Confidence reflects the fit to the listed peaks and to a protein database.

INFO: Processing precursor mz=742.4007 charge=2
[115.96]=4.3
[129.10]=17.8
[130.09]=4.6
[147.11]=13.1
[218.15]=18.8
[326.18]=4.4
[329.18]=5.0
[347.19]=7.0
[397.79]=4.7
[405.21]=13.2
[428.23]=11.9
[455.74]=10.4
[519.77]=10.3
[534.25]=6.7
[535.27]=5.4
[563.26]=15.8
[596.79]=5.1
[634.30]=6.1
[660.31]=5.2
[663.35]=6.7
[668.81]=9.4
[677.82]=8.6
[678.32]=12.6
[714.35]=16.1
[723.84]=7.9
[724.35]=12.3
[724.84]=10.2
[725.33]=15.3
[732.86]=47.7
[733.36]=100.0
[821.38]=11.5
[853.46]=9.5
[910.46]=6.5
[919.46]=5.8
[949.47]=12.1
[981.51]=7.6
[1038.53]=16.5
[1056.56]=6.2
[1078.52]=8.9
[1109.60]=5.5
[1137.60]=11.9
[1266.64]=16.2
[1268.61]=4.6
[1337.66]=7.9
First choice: RAAEPAGTVGAGVEAK 99%
Modifications: none; Elemental formula: C62H106N20O22; Error: +5.2 ppm; Explained intensity: 34%; Backbone bonds with an ion: 8 of 15; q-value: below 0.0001; Taxon: Acididesulfobacillus acetoxydans; Order not shown by the fragments: R1-E4, P5-V9
Fragment matches: 129.10 (y1-H2O), 130.09 (y1-NH3), 147.11 (y1), 218.15 (y2), 329.18 (y3-H2O), 347.19 (y3), 428.23 (b4), 455.74 (b10^2+), 519.77 (b12^2+), 853.46 (b9), 910.46 (b10), 981.51 (b11), 1038.53 (b12), 1056.56 (y12), 1109.60 (a13), 1137.60 (b13), 1266.64 (b14), 1337.66 (b15)
Probably co-isolated: QRYDAWKENGSK (2+, m/z 741.36): 405.21 (y4), 534.25 (y5), 563.26 (b4), 919.46 (y8)

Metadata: Sample source (organism): Acididesulfobacillus acetoxydans. The sample: strain: DSM 29876; material: cells; medium: anoxic basal medium with glycerol and yeast extract; time: mid-exponential phase; treatment: sulfate as electron acceptor (20 mM sulfate). Proteins were cut into peptides with trypsin. Recorded with HCD fragmentation (instrument: Orbitrap Exploris 480).